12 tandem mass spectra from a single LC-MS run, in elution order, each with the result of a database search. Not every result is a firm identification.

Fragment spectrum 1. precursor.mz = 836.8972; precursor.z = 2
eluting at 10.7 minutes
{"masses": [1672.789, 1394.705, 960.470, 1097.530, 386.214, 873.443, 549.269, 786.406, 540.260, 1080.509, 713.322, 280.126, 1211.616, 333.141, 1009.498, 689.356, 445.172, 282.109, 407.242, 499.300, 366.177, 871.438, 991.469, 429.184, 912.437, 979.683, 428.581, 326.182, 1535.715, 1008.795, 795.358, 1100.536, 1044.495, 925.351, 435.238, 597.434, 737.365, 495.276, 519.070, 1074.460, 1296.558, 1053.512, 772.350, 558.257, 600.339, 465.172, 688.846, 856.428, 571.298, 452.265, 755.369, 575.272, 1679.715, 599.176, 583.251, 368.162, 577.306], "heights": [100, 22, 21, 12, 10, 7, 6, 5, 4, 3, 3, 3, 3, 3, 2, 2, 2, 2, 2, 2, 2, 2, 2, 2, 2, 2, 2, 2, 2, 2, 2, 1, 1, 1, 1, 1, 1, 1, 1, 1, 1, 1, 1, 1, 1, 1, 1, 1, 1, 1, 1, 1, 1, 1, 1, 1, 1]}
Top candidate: YDPSLHSSGETLPGGR (prob. 99%)
Bond coverage: 9 of 15; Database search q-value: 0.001
Peak annotations:
- y_4+, 386.214
- b_4-H2O+, 445.172
- y_5+, 499.300
- y_11-H2O++, 540.260
- y_11++, 549.269
- b_5-H2O+, 558.257
- y_6+, 600.339
- y_14-H2O++, 688.846
- b_6+, 713.322
- y_15++, 755.369
- y_8+, 786.406
- y_9-NH3+, 856.428
- y_9+, 873.443
- y_10+, 960.470
- y_11-NH3+, 1080.509
- y_11+, 1097.530
- y_14+, 1394.705
- precursor+, 1672.789

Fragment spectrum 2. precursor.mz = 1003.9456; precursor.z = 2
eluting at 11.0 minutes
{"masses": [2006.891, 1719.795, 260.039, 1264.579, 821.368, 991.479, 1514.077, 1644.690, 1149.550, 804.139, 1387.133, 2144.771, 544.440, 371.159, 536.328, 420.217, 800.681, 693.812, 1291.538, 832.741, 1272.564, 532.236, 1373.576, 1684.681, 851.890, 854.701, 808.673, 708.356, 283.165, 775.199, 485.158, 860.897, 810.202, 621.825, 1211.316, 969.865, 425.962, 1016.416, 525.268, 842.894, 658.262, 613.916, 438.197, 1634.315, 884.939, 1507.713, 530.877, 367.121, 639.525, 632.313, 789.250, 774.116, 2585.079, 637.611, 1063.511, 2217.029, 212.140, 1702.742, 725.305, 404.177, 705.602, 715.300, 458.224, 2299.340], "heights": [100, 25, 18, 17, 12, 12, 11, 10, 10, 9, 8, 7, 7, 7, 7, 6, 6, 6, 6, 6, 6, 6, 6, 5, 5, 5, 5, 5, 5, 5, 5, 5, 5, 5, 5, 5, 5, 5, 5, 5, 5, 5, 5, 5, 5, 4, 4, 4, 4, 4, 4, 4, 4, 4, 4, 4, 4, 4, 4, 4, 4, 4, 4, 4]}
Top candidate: GETPDGSVDSAGIDSAQSASR (prob. 90%)
Bond coverage: 7 of 20; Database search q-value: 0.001; From protein: Mrp-type sodium/proton antiporter system subunit (mrpE, Q9HRS2)
Peak annotations:
- int TPDG, 371.159
- y_4+, 420.217
- b_8-H2O+, 725.305
- y_8+, 821.368
- y_18-NH3++, 851.890
- y_10+, 991.479
- b_11+, 1016.416
- y_12+, 1149.550
- y_13+, 1264.579
- y_16+, 1507.713
- y_18-NH3+, 1702.742
- y_18+, 1719.795
- precursor+, 2006.891

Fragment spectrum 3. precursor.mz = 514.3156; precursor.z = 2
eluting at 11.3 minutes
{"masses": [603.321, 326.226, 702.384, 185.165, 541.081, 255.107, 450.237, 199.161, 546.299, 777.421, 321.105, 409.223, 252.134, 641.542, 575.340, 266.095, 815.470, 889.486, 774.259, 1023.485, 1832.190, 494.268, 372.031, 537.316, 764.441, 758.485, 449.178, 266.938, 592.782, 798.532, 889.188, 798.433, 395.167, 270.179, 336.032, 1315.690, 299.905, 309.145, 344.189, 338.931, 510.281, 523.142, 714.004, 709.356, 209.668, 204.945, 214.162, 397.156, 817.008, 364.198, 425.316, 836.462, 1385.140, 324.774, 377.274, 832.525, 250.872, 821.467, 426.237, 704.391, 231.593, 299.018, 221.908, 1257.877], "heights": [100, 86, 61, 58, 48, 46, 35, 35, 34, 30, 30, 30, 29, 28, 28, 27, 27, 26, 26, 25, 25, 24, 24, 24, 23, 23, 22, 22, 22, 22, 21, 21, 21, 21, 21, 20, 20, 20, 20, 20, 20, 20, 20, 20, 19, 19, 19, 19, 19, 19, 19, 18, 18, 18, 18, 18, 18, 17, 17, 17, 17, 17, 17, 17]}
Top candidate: VIIVGGGTVGR (prob. 90%)
Bond coverage: 4 of 10; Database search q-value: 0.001
Peak annotations:
- a_2+, 185.165
- b_4+, 425.316
- y_6+, 546.299
- y_7+, 603.321
- y_8+, 702.384
- y_9-NH3+, 798.433
- y_9+, 815.470

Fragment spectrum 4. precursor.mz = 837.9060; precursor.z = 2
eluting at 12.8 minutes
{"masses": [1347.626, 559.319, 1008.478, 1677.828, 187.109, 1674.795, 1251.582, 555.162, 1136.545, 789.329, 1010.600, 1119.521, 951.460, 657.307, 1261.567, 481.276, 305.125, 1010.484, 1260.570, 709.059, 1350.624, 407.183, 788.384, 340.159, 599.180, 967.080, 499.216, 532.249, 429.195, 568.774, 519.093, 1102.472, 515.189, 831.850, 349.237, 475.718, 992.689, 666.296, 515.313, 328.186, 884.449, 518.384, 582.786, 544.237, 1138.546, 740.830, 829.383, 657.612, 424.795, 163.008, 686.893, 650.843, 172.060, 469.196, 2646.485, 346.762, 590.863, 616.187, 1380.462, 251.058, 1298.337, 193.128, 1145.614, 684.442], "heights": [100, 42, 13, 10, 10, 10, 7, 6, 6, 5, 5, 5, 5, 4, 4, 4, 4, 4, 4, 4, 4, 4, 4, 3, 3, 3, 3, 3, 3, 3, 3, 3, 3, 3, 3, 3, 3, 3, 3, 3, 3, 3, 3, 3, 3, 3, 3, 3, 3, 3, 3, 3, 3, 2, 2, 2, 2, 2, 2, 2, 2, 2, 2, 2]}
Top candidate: DVIPNQGYNDPSTVR (prob. 90%)
Bond coverage: 6 of 14; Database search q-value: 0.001; From protein: ABC-type transport system permease protein(Probable substrate dipeptide/oligopeptide) (dppC2, Q9HMX1)
Peak annotations:
- a_2+, 187.109
- b_3+, 328.186
- int PNQ, 340.159
- y_5+, 559.319
- y_10++, 568.774
- y_7+, 788.384
- precursor-NH3++, 829.383
- y_8+, 951.460
- y_9+, 1008.478
- y_10-NH3+, 1119.521
- y_10+, 1136.545
- y_12+, 1347.626

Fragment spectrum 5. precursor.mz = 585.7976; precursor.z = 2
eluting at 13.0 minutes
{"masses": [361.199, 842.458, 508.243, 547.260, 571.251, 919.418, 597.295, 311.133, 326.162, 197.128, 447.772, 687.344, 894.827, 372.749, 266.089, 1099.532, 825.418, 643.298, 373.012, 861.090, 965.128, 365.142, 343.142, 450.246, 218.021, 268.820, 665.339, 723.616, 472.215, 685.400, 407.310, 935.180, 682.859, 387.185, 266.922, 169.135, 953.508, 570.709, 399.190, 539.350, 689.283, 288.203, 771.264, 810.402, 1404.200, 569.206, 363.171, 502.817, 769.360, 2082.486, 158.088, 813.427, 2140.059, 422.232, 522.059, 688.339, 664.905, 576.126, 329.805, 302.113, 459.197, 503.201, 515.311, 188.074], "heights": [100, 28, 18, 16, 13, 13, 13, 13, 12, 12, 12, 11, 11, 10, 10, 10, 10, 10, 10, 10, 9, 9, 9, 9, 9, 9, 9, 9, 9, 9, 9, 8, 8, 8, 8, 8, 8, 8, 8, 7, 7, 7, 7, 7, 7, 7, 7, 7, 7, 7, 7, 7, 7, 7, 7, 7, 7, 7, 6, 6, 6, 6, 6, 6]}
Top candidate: QAEPVVADWR (prob. 90%)
Bond coverage: 3 of 9; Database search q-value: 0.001; From protein: dolichyl-phosphooligosaccharide-protein glycotransferase (tot, Q9HQP2)
Peak annotations:
- b_3-H2O+, 311.133
- y_2+, 361.199
- y_3-NH3+, 459.197
- b_5-NH3+, 508.243
- y_4+, 547.260
- b_8+, 810.402
- y_7-NH3+, 825.418
- y_7+, 842.458

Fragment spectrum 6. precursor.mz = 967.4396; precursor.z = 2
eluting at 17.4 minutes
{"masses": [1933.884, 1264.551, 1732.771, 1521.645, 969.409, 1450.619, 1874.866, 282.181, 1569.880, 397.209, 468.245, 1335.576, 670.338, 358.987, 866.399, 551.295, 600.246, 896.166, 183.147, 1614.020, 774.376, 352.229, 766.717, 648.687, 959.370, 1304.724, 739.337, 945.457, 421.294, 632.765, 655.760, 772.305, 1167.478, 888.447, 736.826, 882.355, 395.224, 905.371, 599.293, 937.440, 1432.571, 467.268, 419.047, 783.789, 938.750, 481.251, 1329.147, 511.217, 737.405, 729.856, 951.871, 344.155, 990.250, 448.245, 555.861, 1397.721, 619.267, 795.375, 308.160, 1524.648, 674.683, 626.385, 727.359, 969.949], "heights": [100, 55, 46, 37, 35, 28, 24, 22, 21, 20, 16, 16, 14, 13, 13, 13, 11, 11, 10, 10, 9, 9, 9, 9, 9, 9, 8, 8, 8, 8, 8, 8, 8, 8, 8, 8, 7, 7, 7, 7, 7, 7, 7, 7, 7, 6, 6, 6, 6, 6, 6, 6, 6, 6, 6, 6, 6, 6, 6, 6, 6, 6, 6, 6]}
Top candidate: TTPLADAPDDYTYTFSR (prob. 99%)
Bond coverage: 8 of 16; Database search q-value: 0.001; From protein: Dihydroorotate dehydrogenase (quinone) (pyrD, Q9HMK2)
Peak annotations:
- int PLA, 282.181
- b_4-H2O+, 395.224
- int PLAD, 397.209
- int PLADA, 468.245
- b_6+, 599.293
- y_10++, 632.765
- b_7+, 670.338
- y_6+, 774.376
- y_15++, 866.399
- y_7+, 937.440
- y_9+, 1167.478
- y_10+, 1264.551
- y_11+, 1335.576
- y_12+, 1450.619
- y_13+, 1521.645
- precursor+, 1933.884

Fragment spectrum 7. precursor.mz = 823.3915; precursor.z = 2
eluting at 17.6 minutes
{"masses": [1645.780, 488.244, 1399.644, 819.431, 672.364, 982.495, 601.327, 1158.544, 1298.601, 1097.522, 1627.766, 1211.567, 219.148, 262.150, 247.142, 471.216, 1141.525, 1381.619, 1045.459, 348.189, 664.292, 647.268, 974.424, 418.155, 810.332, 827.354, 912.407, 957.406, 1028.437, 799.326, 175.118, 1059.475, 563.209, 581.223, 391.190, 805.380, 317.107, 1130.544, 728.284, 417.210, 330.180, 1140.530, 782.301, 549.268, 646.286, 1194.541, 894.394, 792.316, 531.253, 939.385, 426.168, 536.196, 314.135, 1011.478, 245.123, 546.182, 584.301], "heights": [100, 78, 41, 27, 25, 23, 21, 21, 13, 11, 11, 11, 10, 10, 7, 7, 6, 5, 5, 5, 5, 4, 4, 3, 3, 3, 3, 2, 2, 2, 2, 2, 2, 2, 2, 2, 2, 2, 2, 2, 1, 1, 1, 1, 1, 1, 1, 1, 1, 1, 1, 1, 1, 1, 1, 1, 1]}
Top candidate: FVTSNDYFALPESR (prob. 99%)
Bond coverage: 12 of 13; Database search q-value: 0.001; From protein: ABC-type transport system periplasmicsubstrate-binding protein (Probable substrate phosphate) (yqgG, Q9HML5)
Peak annotations:
- y_1+, 175.118
- a_2+, 219.148
- y_2-NH3+, 245.123
- b_2+, 247.142
- y_2+, 262.150
- int PES, 314.135
- int SND, 317.107
- b_3-H2O+, 330.180
- b_3+, 348.189
- y_3+, 391.190
- b_4-H2O+, 417.210
- int TSND, 418.155
- y_4-NH3+, 471.216
- y_4+, 488.244
- b_5-H2O+, 531.253
- b_5+, 549.268
- y_5-NH3+, 584.301
- y_5+, 601.327
- b_6-H2O+, 646.286
- b_6-NH3+, 647.268
- b_6+, 664.292
- y_6+, 672.364
- b_7-NH3+, 810.332
- y_7+, 819.431
- b_7+, 827.354
- b_8+, 974.424
- y_8+, 982.495
- b_9-NH3+, 1028.437
- b_9+, 1045.459
- y_9+, 1097.522
- a_10+, 1130.544
- b_10-H2O+, 1140.530
- b_10-NH3+, 1141.525
- b_10+, 1158.544
- y_10-NH3+, 1194.541
- y_10+, 1211.567
- y_11+, 1298.601
- y_12-H2O+, 1381.619
- y_12+, 1399.644
- precursor+, 1645.780

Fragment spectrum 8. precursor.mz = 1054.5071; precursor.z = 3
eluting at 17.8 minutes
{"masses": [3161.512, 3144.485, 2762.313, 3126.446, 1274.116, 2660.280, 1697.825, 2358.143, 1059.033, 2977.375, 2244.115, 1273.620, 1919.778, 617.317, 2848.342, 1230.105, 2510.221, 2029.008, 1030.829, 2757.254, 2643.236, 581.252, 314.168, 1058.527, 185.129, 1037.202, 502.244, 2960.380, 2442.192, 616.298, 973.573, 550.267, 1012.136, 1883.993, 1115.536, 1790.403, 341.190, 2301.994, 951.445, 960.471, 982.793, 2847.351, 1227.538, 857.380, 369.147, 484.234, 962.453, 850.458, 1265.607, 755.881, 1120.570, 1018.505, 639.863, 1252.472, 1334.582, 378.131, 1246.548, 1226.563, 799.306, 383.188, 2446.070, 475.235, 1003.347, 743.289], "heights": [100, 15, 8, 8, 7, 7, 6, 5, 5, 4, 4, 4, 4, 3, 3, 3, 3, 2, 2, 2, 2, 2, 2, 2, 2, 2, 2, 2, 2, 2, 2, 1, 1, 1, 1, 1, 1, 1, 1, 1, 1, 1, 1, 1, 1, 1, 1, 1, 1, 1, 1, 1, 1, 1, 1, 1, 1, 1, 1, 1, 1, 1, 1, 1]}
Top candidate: LAESTNSTNQSFAISTLGIEHEVDENGAVK (prob. 90%)
Bond coverage: 13 of 29; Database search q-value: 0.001
Peak annotations:
- b_2+, 185.129
- b_3+, 314.168
- b_4-H2O+, 383.188
- b_5-H2O+, 484.234
- b_5+, 502.244
- b_6+, 616.298
- y_6+, 617.317
- y_9+, 960.471
- y_20++, 1058.527
- y_20++ 13C, 1059.033
- y_11+, 1226.563
- y_23++, 1230.105
- y_24++, 1273.620
- y_24++ 13C, 1274.116
- b_13-NH3+, 1334.582
- y_16+, 1697.825
- y_19+, 2029.008
- y_21+, 2244.115
- y_22+, 2358.143
- y_23-NH3+, 2442.192
- y_25-NH3+, 2643.236
- y_25+, 2660.280
- y_27+, 2848.342
- y_28-NH3+, 2960.380
- y_28+, 2977.375
- precursor+, 3161.512

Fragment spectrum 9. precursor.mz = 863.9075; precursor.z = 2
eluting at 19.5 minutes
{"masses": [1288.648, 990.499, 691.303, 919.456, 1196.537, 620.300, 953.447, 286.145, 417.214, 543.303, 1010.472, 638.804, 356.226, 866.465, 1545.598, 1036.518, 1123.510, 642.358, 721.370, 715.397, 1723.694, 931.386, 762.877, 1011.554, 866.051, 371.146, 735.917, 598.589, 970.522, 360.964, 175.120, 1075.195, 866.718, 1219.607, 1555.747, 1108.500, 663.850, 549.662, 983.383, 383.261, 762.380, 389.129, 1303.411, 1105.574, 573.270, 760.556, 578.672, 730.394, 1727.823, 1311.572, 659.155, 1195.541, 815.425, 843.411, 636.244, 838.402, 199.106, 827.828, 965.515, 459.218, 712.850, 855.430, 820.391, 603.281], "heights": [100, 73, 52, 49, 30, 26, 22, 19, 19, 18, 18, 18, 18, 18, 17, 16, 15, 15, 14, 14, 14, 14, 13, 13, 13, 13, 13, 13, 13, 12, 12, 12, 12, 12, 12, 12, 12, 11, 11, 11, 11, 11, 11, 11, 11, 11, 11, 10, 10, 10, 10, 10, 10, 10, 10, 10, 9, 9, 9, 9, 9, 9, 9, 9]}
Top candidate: DSPYEVEYDVLAAQK (prob. 60%); else something unlisted (prob. 40%)
Peak annotations:
- b_6+, 691.303
- y_13++, 762.877
- b_8+, 983.383
- y_9+, 1036.518

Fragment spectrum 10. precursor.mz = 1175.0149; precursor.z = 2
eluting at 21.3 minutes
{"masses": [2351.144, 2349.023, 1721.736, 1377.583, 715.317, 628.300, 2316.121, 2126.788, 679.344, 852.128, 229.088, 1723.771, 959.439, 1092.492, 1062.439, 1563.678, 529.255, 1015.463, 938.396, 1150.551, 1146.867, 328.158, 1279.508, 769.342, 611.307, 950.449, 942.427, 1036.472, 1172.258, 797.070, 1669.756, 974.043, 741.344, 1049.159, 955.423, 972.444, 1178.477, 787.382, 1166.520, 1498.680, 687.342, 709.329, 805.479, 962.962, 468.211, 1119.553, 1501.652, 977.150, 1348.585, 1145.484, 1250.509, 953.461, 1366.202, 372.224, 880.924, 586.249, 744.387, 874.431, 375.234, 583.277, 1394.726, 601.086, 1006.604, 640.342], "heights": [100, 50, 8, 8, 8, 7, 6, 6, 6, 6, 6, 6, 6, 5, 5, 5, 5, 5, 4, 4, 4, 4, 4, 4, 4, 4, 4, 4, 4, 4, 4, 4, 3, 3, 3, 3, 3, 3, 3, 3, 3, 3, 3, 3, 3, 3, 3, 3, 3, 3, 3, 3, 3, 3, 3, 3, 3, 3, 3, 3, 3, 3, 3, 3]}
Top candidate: NNVSNVSAWVDTDYM(+15.99)EFVDK (prob. 90%)
Bond coverage: 6 of 19; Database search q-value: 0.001
Peak annotations:
- b_2+, 229.088
- b_3+, 328.158
- b_6+, 628.300
- b_8-NH3+, 769.342
- b_9-NH3+, 955.423
- b_9+, 972.444
- y_8+, 1062.439
- y_9-H2O+, 1145.484
- precursor-NH3++, 1166.520
- y_11+, 1377.583
- y_12+, 1563.678
- y_14+, 1721.736
- precursor+, 2349.023

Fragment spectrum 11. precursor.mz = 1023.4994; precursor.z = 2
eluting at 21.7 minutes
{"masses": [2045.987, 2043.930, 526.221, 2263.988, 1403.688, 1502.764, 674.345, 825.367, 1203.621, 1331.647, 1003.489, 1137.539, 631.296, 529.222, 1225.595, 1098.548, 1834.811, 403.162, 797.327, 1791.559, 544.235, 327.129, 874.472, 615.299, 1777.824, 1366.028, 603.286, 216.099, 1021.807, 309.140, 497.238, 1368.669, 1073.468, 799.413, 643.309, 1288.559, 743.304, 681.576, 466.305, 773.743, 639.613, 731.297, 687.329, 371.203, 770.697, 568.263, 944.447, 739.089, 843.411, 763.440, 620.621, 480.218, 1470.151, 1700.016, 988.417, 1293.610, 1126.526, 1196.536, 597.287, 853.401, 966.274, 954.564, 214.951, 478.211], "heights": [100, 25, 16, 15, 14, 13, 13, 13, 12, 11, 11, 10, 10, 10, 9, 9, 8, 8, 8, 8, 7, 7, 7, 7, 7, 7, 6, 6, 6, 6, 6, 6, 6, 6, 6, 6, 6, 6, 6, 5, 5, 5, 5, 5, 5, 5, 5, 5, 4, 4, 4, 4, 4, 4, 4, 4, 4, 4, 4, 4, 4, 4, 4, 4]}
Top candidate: EQSQAVAETVESLAAEVER (prob. 90%)
Bond coverage: 7 of 18; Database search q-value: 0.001; From protein: Transducer protein MpcT (mpcT, B0R367)
Peak annotations:
- b_3-H2O+, 327.129
- b_5-H2O+, 526.221
- b_5+, 544.235
- b_6+, 643.309
- y_6+, 674.345
- b_8-H2O+, 825.367
- y_8+, 874.472
- b_9+, 944.447
- y_9+, 1003.489
- y_11+, 1203.621
- y_13+, 1403.688
- y_14+, 1502.764
- precursor+, 2045.987

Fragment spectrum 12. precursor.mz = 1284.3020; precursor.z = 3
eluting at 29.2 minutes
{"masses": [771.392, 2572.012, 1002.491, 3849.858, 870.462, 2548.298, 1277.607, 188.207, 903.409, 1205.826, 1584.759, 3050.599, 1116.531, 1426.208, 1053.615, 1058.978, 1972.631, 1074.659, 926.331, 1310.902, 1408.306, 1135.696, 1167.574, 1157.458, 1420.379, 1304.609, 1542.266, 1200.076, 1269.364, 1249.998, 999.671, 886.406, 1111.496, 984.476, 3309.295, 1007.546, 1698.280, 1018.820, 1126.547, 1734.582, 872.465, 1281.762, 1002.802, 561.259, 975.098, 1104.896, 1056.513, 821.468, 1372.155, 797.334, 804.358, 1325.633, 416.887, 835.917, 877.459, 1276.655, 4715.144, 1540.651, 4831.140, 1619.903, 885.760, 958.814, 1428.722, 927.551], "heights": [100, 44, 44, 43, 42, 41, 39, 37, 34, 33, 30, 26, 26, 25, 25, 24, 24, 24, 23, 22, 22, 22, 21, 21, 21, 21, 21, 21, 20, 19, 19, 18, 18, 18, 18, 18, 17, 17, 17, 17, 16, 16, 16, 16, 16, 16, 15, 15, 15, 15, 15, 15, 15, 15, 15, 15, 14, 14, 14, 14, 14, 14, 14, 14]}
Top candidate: NGDIDAAFVVGGWPVGAIEELANTNDIEIVPIEGEAR (prob. 60%); else something unlisted (prob. 40%)
Peak annotations:
- y_5+, 561.259
- y_7+, 771.392
- b_8+, 804.358
- y_8+, 870.462
- b_9-NH3+, 886.406
- b_9+, 903.409
- b_10-H2O+, 984.476
- b_10+, 1002.491
- y_19++, 1056.513
- b_12+, 1116.531

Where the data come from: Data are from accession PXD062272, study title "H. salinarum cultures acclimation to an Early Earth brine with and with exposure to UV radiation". Derived from Halobacterium salinarum NRC-1. Sample details: strain: NRC-1; material: cell envelope extract; extract: cell envelope proteins, tryptic digest. The proteins were cleaved with trypsin. These spectra were measured on maXis.